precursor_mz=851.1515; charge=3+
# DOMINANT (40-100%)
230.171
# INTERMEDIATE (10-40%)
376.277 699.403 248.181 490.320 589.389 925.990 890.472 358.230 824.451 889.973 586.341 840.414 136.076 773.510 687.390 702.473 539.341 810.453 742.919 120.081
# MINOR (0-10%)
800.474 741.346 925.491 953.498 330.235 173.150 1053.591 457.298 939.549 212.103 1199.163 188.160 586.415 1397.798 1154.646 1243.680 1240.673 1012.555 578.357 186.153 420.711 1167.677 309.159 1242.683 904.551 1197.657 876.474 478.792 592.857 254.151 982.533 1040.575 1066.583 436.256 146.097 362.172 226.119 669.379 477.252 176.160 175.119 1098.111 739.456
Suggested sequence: [TMT6plex]-QVETIRNLVDSYMAIVNK[TMT6plex] [very high]
Mass error: +3.2 ppm; Intensity explained: 66%; Bonds covered: 14 of 17; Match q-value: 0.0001; Stretches of unproven order: N7-D10
Peak annotations:
- tag ion, 230.171
- y1, 376.277
- b10 2+, 699.403
- y2, 490.320
- y3, 589.389
- b14 2+ isotope, 925.990
- b13 2+ isotope, 890.472
- b1, 358.230
- b12 2+, 824.451
- b13 2+, 889.973
- b3, 586.341
- immonium Y, 136.076
- y5, 773.510
- b4, 687.390
- y4, 702.473
- b11 2+, 742.919
- b5, 800.474
- b14 2+, 925.491
- a1, 330.235
- b7-NH3, 1053.591
- b2, 457.298
- b6-NH3, 939.549
- b10, 1397.798
- y8, 1154.646
- y6, 904.551
- b6 2+, 478.792
- b4-H2O, 669.379
Apparently also in the isolation window: [TMT6plex]-YNSM[Oxidation]VLIC[Carbamidomethyl]ALMGSESLYK[TMT6plex] [z=3] - y2 539.341, y4 739.456, b4 741.346, b5 840.414, b6 953.498, y7 1012.555, b7 1066.583

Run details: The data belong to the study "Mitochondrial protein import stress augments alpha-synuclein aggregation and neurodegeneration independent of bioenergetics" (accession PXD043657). The sample analysed here came from Mus musculus. Conditions of this sample: material: spinal cord, Triton X-100 insoluble fraction; extract: 0.5% Triton X-100 insoluble fraction. The proteins were cleaved with trypsin. For these measurements the instrument was Orbitrap Fusion Lumos.